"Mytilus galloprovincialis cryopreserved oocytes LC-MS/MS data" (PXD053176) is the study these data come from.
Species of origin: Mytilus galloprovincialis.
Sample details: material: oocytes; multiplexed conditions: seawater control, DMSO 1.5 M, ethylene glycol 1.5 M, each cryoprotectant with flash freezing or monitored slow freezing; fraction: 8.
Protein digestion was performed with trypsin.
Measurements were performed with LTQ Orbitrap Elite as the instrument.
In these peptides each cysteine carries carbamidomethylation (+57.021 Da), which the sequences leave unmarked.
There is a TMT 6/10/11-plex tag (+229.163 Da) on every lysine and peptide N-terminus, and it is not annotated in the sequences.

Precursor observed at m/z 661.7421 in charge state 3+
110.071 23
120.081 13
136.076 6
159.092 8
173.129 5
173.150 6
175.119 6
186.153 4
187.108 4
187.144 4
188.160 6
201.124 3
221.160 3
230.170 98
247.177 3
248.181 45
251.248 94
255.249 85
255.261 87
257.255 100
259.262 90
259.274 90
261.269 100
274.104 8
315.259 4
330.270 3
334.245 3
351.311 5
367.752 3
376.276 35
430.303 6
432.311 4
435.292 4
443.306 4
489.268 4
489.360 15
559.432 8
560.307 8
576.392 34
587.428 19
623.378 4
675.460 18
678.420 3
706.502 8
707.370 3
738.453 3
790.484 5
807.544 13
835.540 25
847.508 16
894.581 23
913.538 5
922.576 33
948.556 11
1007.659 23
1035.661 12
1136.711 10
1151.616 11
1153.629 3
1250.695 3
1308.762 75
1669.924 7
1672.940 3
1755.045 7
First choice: KFTSLTGDVSLK - confident, 99%
Modified residues: only the fixed ones | Precursor error: +1.2 ppm | Backbone bonds with an ion: 11 of 11 | Neutral mass: 1982.204 Da | Residues whose order the peaks leave open: none
Peaks accounted for: 230.170 [intact tag], 1308.762 [b8], 376.276 [y1], 576.392 [y3], 922.576 [b4], 835.540 [b3], 1007.659 [a5], 894.581 [a4], 587.428 [b1], 675.460 [y4], 847.508 [y6], 489.360 [y2], 120.081 [immonium F], 807.544 [a3], 1035.661 [b5], 948.556 [y7], 1136.711 [b6], 559.432 [a1], 274.104 [int(TGD)], 706.502 [a2], 790.484 [y5], 367.752 [b2^2]